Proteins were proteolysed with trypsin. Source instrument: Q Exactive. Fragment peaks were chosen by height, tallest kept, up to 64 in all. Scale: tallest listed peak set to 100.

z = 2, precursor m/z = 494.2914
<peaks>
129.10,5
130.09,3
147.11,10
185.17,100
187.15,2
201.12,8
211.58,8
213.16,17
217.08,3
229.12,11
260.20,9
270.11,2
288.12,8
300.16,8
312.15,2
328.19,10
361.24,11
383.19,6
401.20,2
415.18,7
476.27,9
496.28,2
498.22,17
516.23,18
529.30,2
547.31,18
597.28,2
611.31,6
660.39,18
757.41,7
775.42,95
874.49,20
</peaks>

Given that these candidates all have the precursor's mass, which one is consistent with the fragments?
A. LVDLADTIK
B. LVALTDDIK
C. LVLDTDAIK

(A)

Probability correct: 0.99
Labelled peaks: 129.10 [y1-H2O] | 130.09 [y1-NH3] | 147.11 [y1] | 185.17 [a2] | 201.12 [DL-CO internal] | 213.16 [b2] | 217.08 [DT internal] | 229.12 [DL internal] | 260.20 [y2] | 270.11 [ADT-H2O internal] | 288.12 [ADT internal] | 300.16 [DLA internal] | 328.19 [b3] | 361.24 [y3] | 401.20 [LADT internal] | 415.18 [DLAD internal] | 476.27 [y4] | 529.30 [y5-H2O] | 547.31 [y5] | 660.39 [y6] | 757.41 [y7-H2O] | 775.42 [y7] | 874.49 [y8]